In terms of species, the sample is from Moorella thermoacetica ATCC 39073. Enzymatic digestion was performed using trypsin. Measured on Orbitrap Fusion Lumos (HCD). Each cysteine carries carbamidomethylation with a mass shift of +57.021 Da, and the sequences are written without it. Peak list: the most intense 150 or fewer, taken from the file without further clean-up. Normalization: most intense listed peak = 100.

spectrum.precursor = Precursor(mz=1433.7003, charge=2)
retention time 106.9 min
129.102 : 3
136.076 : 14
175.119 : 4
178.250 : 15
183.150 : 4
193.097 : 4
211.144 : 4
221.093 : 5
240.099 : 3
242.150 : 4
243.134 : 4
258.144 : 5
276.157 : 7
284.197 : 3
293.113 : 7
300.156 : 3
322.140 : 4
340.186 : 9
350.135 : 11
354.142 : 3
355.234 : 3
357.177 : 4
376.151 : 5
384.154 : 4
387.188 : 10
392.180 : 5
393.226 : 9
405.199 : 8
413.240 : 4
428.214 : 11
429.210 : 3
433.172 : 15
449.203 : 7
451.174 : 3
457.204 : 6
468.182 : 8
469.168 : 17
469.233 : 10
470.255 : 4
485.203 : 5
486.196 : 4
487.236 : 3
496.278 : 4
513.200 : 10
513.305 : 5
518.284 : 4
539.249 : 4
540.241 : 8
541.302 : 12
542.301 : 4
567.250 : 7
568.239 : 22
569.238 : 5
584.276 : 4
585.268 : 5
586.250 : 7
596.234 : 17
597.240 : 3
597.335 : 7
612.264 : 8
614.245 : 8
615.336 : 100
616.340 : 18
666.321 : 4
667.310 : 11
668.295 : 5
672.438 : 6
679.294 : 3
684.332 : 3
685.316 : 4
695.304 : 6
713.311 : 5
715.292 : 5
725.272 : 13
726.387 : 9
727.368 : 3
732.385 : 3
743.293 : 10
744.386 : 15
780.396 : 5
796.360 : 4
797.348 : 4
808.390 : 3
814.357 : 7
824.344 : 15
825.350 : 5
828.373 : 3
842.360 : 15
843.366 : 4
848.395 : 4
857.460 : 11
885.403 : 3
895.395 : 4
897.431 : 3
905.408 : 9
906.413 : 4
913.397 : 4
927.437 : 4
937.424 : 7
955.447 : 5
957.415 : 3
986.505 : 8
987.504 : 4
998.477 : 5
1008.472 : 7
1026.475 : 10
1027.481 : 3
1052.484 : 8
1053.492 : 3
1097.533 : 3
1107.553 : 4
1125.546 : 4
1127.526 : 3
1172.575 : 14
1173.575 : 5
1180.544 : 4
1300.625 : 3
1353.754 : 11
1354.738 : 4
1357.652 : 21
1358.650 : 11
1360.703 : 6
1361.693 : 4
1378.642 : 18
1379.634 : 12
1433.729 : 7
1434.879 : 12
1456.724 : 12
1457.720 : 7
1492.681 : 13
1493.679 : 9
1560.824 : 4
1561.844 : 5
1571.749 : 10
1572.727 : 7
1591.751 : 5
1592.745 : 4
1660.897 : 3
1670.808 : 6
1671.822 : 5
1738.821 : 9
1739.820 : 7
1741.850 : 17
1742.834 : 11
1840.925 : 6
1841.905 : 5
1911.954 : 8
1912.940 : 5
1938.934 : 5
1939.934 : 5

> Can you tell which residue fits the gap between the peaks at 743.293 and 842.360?
The peaks are 99.067 apart, matching valine (V) with residue mass 99.068.

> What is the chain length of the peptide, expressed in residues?
It has 26 residues.

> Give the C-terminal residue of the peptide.
It is lysine (K).

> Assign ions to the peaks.
y1-H2O	129.102
imm Y	136.076
int(PL-CO)	183.150
int(YG-CO)	193.097
int(PL)	211.144
int(YG)	221.093
int(AVA)	242.150
int(EL)	243.134
y2-H2O	258.144
y2	276.157
int(VIA)	284.197
int(YE)	293.113
int(TYG)	322.140
int(LEP)	340.186
int(GYE)	350.135
int(IAVA)	355.234
b3-H2O	376.151
int(YGY)	384.154
y3-H2O	387.188
int(YEV)	392.180
y3	405.199
int(EVIA)	413.240
b4-H2O	433.172
int(GYEV)	449.203
int(ELEP)	469.233
int(TYGY)	485.203
int(YGYE)	513.200
y4	518.284
a5	586.250
b5-H2O	596.234
b5-H2O M+1	597.240
y5-H2O	597.335
b5	614.245
y5	615.336
y5 M+1	616.340
a6	715.292
b6-H2O	725.272
b6	743.293
y6	744.386
b7-H2O	824.344
b7-H2O M+1	825.350
b7	842.360
b7 M+1	843.366
y7	857.460
b8-H2O	937.424
b8	955.447
y8	986.505
y8 M+1	987.504
b9-H2O	1008.472
b9	1026.475
b9 M+1	1027.481
y9-H2O	1097.533
b10-H2O	1107.553
b10	1125.546
y10	1172.575
y10 M+1	1173.575
y11	1300.625
y12	1357.652
y12 M+1	1358.650
y13	1456.724
y13 M+1	1457.720
y14	1571.749
y15	1670.808
y15 M+1	1671.822
y16	1741.850
y17	1840.925
y18	1911.954

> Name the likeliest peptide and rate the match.
1. ETYGYEVIAVAVDVGQGEELEPLEEK	very high, 99%